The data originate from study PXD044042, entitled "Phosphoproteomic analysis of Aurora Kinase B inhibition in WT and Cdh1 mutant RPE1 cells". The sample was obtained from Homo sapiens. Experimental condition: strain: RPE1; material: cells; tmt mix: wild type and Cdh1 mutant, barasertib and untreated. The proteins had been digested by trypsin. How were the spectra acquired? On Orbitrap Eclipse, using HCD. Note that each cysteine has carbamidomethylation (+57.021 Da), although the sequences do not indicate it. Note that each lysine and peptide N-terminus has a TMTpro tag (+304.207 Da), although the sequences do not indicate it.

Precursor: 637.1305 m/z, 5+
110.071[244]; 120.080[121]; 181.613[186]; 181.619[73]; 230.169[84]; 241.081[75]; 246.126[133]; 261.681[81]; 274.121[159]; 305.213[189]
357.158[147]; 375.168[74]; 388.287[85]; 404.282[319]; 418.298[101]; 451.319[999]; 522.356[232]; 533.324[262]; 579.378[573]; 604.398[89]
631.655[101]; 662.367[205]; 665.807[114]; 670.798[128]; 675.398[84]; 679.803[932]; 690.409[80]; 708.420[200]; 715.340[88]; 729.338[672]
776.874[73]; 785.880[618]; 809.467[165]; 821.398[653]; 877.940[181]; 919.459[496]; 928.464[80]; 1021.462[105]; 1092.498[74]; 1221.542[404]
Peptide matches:
* VEEEDDAEHVLALTMLCLTEGAK, 0.99
Theoretical neutral mass: 3180.6180 Da
Mass error: -0.6 ppm
Matched intensity: 88%
Bond coverage: 17 of 22
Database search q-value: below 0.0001
Protein match: Nucleoplasmin-3 (NPM3, O75607)
Protein positions: 54-76
Order not shown by the fragments: E4-D6, M15-L18
Peak annotations:
110.071: H immonium
246.126: internal-LC-CO
261.681: y2++
274.121: internal-LC
305.213: intact tag
357.158: internal-CLT-H2O
375.168: internal-CLT
404.282: b1
451.319: y1
522.356: y2
533.324: b2
579.378: y3
662.367: b3
670.798: b9-H2O++
679.803: b9++
690.409: y4-H2O
708.420: y4
729.338: b10++
776.874: b11-H2O++
785.880: b11++
809.467: y5
821.398: b12++
877.940: b13++
919.459: b14-H2O++
928.464: b14++
1021.462: b6
1092.498: b7
1221.542: b8